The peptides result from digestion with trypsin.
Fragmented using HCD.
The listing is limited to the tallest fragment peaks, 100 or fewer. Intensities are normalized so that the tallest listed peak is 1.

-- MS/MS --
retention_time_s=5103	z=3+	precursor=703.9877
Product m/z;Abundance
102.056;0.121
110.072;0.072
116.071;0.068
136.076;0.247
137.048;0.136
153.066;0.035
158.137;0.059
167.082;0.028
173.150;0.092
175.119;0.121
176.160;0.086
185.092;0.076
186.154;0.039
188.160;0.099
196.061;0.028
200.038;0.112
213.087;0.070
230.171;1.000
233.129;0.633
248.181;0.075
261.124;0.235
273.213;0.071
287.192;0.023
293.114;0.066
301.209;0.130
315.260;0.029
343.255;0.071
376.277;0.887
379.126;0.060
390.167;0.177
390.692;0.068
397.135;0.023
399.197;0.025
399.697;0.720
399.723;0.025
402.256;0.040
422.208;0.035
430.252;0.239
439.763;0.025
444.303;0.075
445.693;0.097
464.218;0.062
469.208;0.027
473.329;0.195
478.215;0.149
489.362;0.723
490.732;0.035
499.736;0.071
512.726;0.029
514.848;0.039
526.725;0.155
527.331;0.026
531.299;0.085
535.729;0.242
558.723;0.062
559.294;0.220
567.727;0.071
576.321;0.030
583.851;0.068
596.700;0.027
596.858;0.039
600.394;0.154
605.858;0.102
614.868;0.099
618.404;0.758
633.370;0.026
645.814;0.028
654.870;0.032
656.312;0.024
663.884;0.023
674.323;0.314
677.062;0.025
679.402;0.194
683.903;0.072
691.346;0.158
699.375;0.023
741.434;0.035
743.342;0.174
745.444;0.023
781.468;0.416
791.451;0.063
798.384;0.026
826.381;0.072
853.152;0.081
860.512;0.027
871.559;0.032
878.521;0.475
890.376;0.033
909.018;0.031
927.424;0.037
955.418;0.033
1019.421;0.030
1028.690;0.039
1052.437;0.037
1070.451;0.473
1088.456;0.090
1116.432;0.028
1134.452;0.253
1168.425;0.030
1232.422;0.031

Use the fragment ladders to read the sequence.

The precursor sits at m/z 703.9877 with charge 3+, so the neutral mass is 2108.941 Da.

y ladder, read from the C-terminal end, beginning with water plus a proton (19.018):
y1 376.277: +357.259 = K(+229.16)
y2 489.362: +113.085 = L/I
y3 618.404: +129.042 = E
y4 781.468: +163.064 = Y
y5 878.521: +97.053 = P
Remainder from the last y ion to MH+: 1231.43 = an open gap

b ladder (N-terminus first), start = proton (1.007):
b1 301.209: +300.202 = A with the terminal +229.16
b2 430.252: +129.043 = E
b3 559.294: +129.042 = E
b4 674.323: +115.029 = D
b? 1232.422: +558.099 = an open gap

The steps fix (+229.16)-AEED<gap 558.099>PYELK(+229.16), where a mass stands for residues that they leave open. L is written for L/I.

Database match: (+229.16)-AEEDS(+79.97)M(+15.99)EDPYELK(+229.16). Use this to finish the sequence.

S(+79.97)M(+15.99)ED weighs 558.103, for the gap of 558.099.
The whole peptide comes to 2108.927 Da, against 2108.941 measured.

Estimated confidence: 0.99
Peak annotations:
y(1)	376.277
y(2)	489.362
y(3)	618.404
y(4)	781.468
y(5)	878.521
y(5)++	439.763
b(1)	301.209
b(2)	430.252
b(3)	559.294
b(4)	674.323
b(8)	1232.422
y(3)-H2O	600.394
y(5)-H2O	860.512
b(4)-H2O	656.312
b(5)-H3PO4	743.342
b(6)-H3PO4	890.376
b(7)-H3PO4	1019.421
b(8)-H3PO4	1134.452
b(8)-CH4SO	1168.425
a(1)	273.213
a(2)	402.256
a(3)	531.299
int(DP-CO)	185.092
int(DP)	213.087
int(PY-CO)	233.129
int(PY)	261.124
int(YE)	293.114
int(PYE)	390.167
imm(E)	102.056
imm(Y)	136.076
whole tag	230.171